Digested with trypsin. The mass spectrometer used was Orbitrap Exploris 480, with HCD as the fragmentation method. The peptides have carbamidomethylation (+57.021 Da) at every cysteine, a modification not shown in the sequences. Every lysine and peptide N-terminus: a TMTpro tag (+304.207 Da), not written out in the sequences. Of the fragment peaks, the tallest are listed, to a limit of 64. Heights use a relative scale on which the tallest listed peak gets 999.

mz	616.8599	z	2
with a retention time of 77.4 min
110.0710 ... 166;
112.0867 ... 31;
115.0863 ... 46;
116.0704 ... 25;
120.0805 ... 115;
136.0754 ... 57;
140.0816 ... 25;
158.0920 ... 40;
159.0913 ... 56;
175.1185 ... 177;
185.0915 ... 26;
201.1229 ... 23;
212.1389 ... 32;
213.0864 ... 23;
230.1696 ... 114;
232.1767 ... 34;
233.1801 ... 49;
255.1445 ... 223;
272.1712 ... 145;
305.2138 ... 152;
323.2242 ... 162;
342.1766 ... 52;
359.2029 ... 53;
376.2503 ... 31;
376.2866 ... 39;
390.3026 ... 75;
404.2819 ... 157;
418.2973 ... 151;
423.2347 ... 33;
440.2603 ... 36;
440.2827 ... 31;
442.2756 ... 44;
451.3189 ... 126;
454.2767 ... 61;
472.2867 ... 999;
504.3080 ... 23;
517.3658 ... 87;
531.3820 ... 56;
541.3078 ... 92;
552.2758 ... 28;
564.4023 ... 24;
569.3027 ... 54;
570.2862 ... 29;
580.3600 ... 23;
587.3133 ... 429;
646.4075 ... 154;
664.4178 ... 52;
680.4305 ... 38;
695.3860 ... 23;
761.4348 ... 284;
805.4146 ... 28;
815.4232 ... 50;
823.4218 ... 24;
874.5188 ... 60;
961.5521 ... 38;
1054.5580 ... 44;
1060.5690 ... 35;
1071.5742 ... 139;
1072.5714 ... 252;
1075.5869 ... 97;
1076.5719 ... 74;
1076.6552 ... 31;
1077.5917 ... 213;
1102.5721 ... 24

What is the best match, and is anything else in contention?
ILDDLSPR, very strong, 99%

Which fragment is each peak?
[(112.0867, "Imm-R-NH3"), (158.0920, "y1-NH3"), (175.1185, "y1"), (185.0915, "int. SP"), (201.1229, "int. LS"), (255.1445, "y2-NH3"), (272.1712, "y2"), (305.2138, "cleaved tag"), (342.1766, "y3-NH3"), (359.2029, "y3"), (390.3026, "a1"), (418.2973, "b1"), (454.2767, "y4-H2O"), (472.2867, "y4"), (531.3820, "b2"), (569.3027, "y5-H2O"), (570.2862, "y5-NH3"), (587.3133, "y5"), (646.4075, "b3"), (761.4348, "b4"), (815.4232, "y7"), (874.5188, "b5"), (961.5521, "b6")]

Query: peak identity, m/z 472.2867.
m/z 472.2867 corresponds to y4, i.e. the last 4 residues (LSPR), charge 1+.

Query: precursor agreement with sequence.
Since the calculated m/z is 616.8621, the error works out to -3.6 ppm.

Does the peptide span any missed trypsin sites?
Count: 0.